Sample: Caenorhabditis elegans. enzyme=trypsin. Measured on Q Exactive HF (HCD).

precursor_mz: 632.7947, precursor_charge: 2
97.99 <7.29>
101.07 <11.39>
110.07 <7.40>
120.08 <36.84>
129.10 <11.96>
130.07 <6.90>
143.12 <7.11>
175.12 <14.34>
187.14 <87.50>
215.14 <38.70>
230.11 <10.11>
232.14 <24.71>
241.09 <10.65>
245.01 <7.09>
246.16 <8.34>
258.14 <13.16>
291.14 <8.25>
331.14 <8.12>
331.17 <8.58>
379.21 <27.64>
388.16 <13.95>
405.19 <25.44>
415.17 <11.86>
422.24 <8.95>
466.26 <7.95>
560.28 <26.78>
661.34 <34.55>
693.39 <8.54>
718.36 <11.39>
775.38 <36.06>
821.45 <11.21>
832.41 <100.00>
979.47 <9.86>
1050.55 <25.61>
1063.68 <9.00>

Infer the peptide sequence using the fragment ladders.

The 2+ precursor at m/z 632.7947 corresponds to a neutral mass of 1263.575 Da.

y series from the C-terminal end, starting value H2O + H+ (19.018):
y1 175.12: +156.10 = R
y2 232.14: +57.02 = G
y3 379.21: +147.07 = F
y(n) 661.34: +282.13 = a gap (residues unknown)
y(n) 718.36: +57.02 = G
y(n) 775.38: +57.02 = G
y(n) 832.41: +57.03 = G
y(n) 979.47: +147.06 = F
Between the last y ion and the whole peptide (MH+): 285.11 = a gap (residues unknown)

Result: [gap 285.11]FGGG[gap 282.13]FGR, incomplete where a mass is shown.

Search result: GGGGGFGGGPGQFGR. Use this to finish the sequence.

GGGGG weighs 285.107, for the gap of 285.11.
PGQ weighs 282.133, for the gap of 282.13.
Total: 1263.574 Da calculated, 1263.575 Da from the precursor.

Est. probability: 0.99
Peaks accounted for: y1 175.12, y2 232.14, y3 379.21, y6 661.34, y7 718.36, y8 775.38, y9 832.41, y10 979.47, b6-H2O 415.17, imm Q 101.07, imm F 120.08